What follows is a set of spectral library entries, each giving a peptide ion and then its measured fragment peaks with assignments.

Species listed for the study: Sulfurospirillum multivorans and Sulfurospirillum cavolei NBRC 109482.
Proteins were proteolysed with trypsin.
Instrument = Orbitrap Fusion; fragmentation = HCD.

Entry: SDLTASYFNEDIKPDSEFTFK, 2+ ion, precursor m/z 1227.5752
120.081:6 [F immonium]
129.102:12 [y1-18]
130.086:4 [y1-17]
136.076:4 [Y immonium]
147.113:13 [y1]
173.450:7
173.455:9
203.066:6 [b2]
215.139:6 [internal-LT]
294.181:21 [y2]
312.155:4
316.150:16 [b3]
357.140:9
359.119:4 [internal-NED]
395.229:21 [y3]
399.187:23 [b4-18]
417.198:20 [b4]
425.203:4
442.230:5
452.214:5
470.225:20 [b5-18]
488.235:12 [b5]
506.189:7 [internal-FNED]
539.247:13
542.297:18 [y4]
548.235:5
557.257:17 [b6-18]
575.268:13 [b6]
631.273:11
641.257:5
669.252:6
671.340:5 [y5]
702.310:16
720.320:14 [b7-18]
738.331:9 [b7]
756.285:5
758.373:29 [y6]
805.372:6
858.911:8 [y14(2+)]
867.390:9 [b8-18]
873.399:5 [y7]
885.401:6 [b8]
940.442:13 [y15(2+)]
952.442:10 [y8-18]
970.452:100 [y8]
983.958:19 [y16(2+)]
1019.476:11 [y17(2+)]
1069.999:12 [y18(2+)]
1080.535:4 [y9-18]
1098.547:41 [y9]
1126.541:12 [y19(2+)]
1128.485:8 [b10]
1211.631:26 [y10]
1218.566:10 [precursor-18(2+)]
1243.511:7 [b11]
1326.659:14 [y11]
1356.594:5 [b12]
1455.700:9 [y12]
1569.744:16 [y13]
1692.882:5
1696.771:4 [b15]
1716.812:16 [y14]
1879.877:4 [y15]
1966.907:4 [y16]
Match confidence: 99%

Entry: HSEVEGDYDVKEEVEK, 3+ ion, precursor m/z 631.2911
110.071:28 [H immonium]
129.102:90 [y1-18]
130.086:36 [y1-17]
136.076:63 [Y immonium]
147.113:68 [y1]
201.123:14 [internal-EV-28]
215.139:46
217.082:25 [internal-SE]
225.098:60 [b2]
229.118:15 [internal-EV]
240.134:13
243.134:23
258.145:33 [y2-18]
276.155:27 [y2]
279.098:20 [internal-DY]
296.161:10
306.120:10
316.150:10 [internal-SEV]
354.141:22 [b3]
375.224:19 [y3]
379.198:9
381.206:24 [y6(2+)]
388.256:14
397.208:11
430.740:72 [y7(2+)]
453.210:40 [b4]
486.257:22 [y4-18]
488.254:16 [y8(2+)]
501.249:11
504.267:18 [y4]
569.786:58 [y9(2+)]
582.253:34 [b5]
615.300:23 [y5-18]
618.311:16
625.288:72 [precursor-18(3+)]
633.310:68 [y5]
639.274:13 [b6]
655.810:17 [y11(2+)]
685.798:9 [b12-18(2+)]
694.803:11 [b12(2+)]
711.326:9 [y12-18(2+)]
719.358:49
720.331:16 [y12(2+)]
736.291:25 [b7-18]
754.302:100 [b7]
759.325:20 [b13(2+)]
761.405:82 [y6]
769.866:17 [y13(2+)]
830.390:16
834.388:17 [y14(2+)]
847.417:27
860.474:31 [y7]
877.904:37 [y15(2+)]
917.365:14 [b8]
948.465:39
975.501:30 [y8]
1014.382:21 [b9-18]
1019.502:40
1032.392:78 [b9]
1113.450:11 [b10-18]
1131.461:38 [b10]
1138.565:12 [y9]
1310.614:18 [y11]
1439.655:10 [y12]
Match confidence: 99%

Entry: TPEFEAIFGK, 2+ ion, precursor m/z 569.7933
120.081:3 [F immonium]
127.087:5
129.102:18 [y1-18]
130.086:7 [y1-17]
136.076:4
147.113:15 [y1]
153.102:5
155.082:5
171.113:36 [a2]
173.129:4
173.454:2
181.097:5 [b2-18]
186.124:8 [y2-18]
187.108:2 [y2-17]
199.108:48 [b2]
201.087:3 [internal-EA]
204.134:37 [y2]
227.103:34 [internal-PE]
231.113:5
249.124:5 [internal-EF-28]
259.108:4 [internal-EF-18]
277.118:5 [internal-EF]
310.140:7 [b3-18]
314.171:3 [internal-EAI]
328.151:14 [b3]
348.156:9 [internal-FEA]
351.203:56 [y3]
374.172:9 [internal-PEF]
388.151:6 [internal-EFE-18]
406.162:3 [internal-EFE]
433.245:3
447.225:3 [a4]
459.188:8
461.240:5 [internal-FEAI]
464.287:14 [y4]
475.219:5 [b4]
477.199:7 [internal-EFEA]
495.225:2
495.773:5
503.215:7 [internal-PEFE]
510.265:7 [y9-18(2+)]
519.270:100 [y9(2+)]
535.325:21 [y5]
560.788:6 [precursor-18(2+)]
572.272:2
574.252:12 [internal-PEFEA]
586.252:2 [b5-18]
590.283:4
604.262:4 [b5]
646.357:4 [y6-18]
657.290:5 [b6-18]
659.341:3
664.368:26 [y6]
675.300:11 [b6]
687.336:7 [internal-PEFEAI]
723.380:4
760.390:2 [a7]
770.374:3 [b7-18]
788.385:4 [b7]
811.437:67 [y7]
893.486:5
922.469:9 [y8-18]
940.479:49 [y8]
1037.533:11 [y9]
Match confidence: 99%

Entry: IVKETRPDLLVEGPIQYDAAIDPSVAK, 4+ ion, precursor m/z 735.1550
129.102:7 [y1-18]
136.076:32 [Y immonium]
147.113:4 [y1]
155.082:4 [internal-GP]
173.454:5
183.149:12
185.165:11 [a2]
187.071:4 [internal-EG]
200.103:4
213.160:8 [b2]
218.150:6 [y2]
223.155:3
240.171:4
275.103:5
279.098:12 [internal-YD]
284.160:3 [internal-PSV]
339.203:7 [internal-PIQ]
350.135:6 [internal-YDA]
351.203:4
355.198:4 [internal-PSVA]
389.146:5
390.130:5
396.224:5 [internal-GPIQ]
407.156:9 [internal-QYD]
465.273:4 [b12(3+)]
484.281:6 [b13(3+)]
501.304:75 [y5]
526.809:5 [b9(2+)]
544.995:5
569.354:5
583.351:15 [b10(2+)]
611.326:3
616.331:28 [y6]
618.888:4
619.841:6
630.319:4 [y12-18(2+)]
632.886:22 [b11(2+)]
697.407:13 [b12(2+)]
706.389:4
710.395:4
716.912:7 [b13-18(2+)]
724.911:4
725.918:100 [b13(2+)]
729.415:33 [y7]
774.445:11 [b14(2+)]
800.453:30 [y8]
816.989:17
830.987:25 [b15(2+)]
839.501:4
871.490:26 [y9]
889.493:6
892.465:8
895.016:21 [b16(2+)]
986.516:27 [y10]
990.575:4
1003.055:4
1034.061:4 [b18(2+)]
1052.611:5 [b9]
1149.580:24 [y11]
1165.696:6 [b10]
1238.676:4
1264.764:7 [b11]
1393.806:6 [b12]
1450.829:7 [b13]
Match confidence: 99%